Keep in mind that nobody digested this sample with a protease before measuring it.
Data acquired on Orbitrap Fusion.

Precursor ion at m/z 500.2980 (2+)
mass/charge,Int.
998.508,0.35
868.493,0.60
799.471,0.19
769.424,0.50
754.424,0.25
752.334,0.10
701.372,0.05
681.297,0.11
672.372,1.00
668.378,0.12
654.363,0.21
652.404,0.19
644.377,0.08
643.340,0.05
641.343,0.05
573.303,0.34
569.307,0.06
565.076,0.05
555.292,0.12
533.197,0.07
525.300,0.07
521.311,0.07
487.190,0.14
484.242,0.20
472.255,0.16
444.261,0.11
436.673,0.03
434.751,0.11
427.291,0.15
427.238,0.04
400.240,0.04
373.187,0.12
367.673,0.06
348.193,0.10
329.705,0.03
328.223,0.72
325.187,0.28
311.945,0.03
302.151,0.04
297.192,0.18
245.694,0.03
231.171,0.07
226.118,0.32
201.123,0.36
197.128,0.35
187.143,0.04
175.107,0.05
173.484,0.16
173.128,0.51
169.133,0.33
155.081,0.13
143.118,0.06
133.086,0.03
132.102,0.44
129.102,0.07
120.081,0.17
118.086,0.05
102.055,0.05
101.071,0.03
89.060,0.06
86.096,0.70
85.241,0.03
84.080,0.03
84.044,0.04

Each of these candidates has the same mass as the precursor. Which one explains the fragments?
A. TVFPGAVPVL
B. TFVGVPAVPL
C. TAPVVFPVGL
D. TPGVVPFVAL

TVFPGAVPVL, labeled A. Matched ions (b and y): 12 for A, 6 for B, 2 for C and 2 for D.

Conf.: 99%
Fragment ions: 86.096 is imm(L/I), 120.081 is imm(F), 132.102 is y_1, 155.081 is PG internal, 169.133 is VP-28 internal, 173.128 is a_2, 197.128 is VP internal, 201.123 is b_2, 226.118 is PGA internal, 231.171 is y_2, 302.151 is FPG internal, 325.187 is PGAV internal, 328.223 is y_3, 348.193 is b_3, 373.187 is FPGA internal, 427.238 is b_4-18, 427.291 is y_4, 521.311 is PGAVPV internal, 555.292 is b_6-18, 573.303 is b_6, 644.377 is a_7, 652.404 is y_7, 654.363 is b_7-18, 672.372 is b_7, 769.424 is b_8, 799.471 is y_8, 868.493 is b_9